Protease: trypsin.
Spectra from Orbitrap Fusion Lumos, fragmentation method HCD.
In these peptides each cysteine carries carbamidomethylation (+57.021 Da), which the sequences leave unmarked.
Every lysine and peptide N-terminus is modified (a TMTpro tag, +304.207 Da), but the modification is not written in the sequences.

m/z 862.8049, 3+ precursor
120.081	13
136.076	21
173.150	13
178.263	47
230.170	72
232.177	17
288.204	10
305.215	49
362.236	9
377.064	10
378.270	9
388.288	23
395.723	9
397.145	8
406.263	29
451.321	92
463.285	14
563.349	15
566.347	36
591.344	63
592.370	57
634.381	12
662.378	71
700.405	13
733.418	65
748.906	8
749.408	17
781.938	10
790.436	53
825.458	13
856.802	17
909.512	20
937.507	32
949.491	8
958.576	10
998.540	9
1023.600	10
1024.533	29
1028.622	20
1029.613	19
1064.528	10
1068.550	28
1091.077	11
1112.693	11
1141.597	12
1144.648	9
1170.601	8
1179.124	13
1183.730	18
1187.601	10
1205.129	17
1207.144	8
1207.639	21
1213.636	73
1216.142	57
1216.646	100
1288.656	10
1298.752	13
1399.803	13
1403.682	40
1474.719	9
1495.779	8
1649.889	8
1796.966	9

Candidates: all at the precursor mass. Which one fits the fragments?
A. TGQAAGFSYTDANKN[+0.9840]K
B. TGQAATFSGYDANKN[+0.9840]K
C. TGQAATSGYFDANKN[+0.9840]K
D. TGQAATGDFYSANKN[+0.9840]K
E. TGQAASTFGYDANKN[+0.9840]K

TGQAAGFSYTDANKN[+0.9840]K, candidate A. The matched b and y ions number 27 for A, 17 for B, 18 for C, 15 for D and 17 for E.

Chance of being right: 99%
Identified fragments: 120.081: immonium F | 136.076: immonium Y | 305.215: whole tag | 378.270: a1 | 406.263: b1 | 451.321: y1 | 463.285: b2 | 563.349: a3 | 566.347: y2 | 591.344: b3 | 592.370: y5^2 | 634.381: a4 | 662.378: b4 | 700.405: y7^2 | 733.418: b5 | 781.938: y8^2 | 790.436: b6 | 825.458: y9^2 | 856.802: precursor-H2O^3 | 909.512: a7 | 937.507: b7 | 998.540: y13^2 | 1024.533: b8 | 1068.550: b15^2 | 1091.077: y15^2 | 1112.693: y4 | 1183.730: y5 | 1187.601: b9 | 1288.656: b10 | 1298.752: y6 | 1399.803: y7 | 1403.682: b11 | 1474.719: b12 | 1649.889: y9 | 1796.966: y10